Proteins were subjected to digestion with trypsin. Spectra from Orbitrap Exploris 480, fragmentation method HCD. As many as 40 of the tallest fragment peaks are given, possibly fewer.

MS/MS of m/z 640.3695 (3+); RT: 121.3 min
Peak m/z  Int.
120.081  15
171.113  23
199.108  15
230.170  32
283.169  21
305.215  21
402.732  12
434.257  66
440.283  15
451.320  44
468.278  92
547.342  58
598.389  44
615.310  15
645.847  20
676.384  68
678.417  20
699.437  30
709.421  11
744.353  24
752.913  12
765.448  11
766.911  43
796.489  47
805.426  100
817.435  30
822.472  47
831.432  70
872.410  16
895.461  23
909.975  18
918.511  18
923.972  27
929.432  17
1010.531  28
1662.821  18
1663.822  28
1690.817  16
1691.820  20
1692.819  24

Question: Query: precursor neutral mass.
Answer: 1918.087 Da, from (m/z − 1.00728) × 3.

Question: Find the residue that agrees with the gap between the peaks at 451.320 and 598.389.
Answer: The step is 147.069; phenylalanine (F) has residue mass 147.068 and matches it.

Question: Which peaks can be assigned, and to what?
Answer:
y1+ +K(+304.21): 451.32
y2+ +F: 598.39
y3+ +T: 699.44
y4+ +P: 796.49
b1+ +(+304.21)-Y: 468.28
b3+ +PL: 678.42
b4+ +S: 765.45
b5+ +G: 822.47
b7+ +MG: 1010.53
a1+: 440.28
Imm-F: 120.08
tag ion: 305.22

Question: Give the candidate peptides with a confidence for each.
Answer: (+304.21)-YPLSGMGLPTFK(+304.21)
Confidence in the match: high, 99%

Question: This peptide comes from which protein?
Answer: Alkyldihydroxyacetonephosphate synthase, peroxisomal (AGPS, O00116), residues 118 to 129.

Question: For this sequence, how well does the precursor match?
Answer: The calculated value is m/z 640.3701, and the resulting error is -0.9 ppm.